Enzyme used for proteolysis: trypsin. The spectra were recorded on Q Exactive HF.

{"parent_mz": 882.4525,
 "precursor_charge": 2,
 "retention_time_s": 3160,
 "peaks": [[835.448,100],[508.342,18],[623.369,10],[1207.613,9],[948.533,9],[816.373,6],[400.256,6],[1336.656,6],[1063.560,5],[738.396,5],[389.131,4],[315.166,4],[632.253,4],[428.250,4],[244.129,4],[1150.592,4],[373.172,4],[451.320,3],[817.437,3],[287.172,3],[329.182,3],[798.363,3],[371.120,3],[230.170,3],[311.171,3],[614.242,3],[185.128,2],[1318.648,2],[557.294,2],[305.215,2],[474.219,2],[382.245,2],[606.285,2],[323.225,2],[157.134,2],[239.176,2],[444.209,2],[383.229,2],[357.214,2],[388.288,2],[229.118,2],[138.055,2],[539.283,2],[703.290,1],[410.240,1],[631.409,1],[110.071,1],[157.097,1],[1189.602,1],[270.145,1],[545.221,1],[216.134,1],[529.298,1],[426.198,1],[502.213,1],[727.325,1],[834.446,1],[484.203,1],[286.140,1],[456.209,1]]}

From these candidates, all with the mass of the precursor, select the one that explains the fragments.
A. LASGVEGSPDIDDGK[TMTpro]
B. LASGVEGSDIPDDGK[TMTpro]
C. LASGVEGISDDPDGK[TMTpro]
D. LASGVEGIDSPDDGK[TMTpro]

Option B. Counting the matched b and y ions gives 12 for A, 15 for B, 11 for C and 12 for D.

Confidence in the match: high
Annotation: y1 +K[TMTpro] = 451.320; y2 +G = 508.342; y3 +D = 623.369; y4 +D = 738.396; y5 +P = 835.448; y6 +I = 948.533; y7 +D = 1063.560; y8 +S = 1150.592; y9 +G = 1207.613; y10 +E = 1336.656; b2 +LA = 185.128; b4 +SG = 329.182; b5 +V = 428.250; b6 +E = 557.294; b9 +GSD = 816.373; y5-18 = 817.437; y9-18 = 1189.602; y10-18 = 1318.648; b4-18 = 311.171; b5-18 = 410.240; b6-18 = 539.283; b9-18 = 798.363; a2 = 157.134; a5 = 400.256; a6 = 529.298; internal GV = 157.097; internal VE = 229.118; internal SGV = 244.129; internal GVE = 286.140; internal ASGV = 315.166; internal SGVE = 373.172; internal EGSD = 389.131; whole tag = 305.215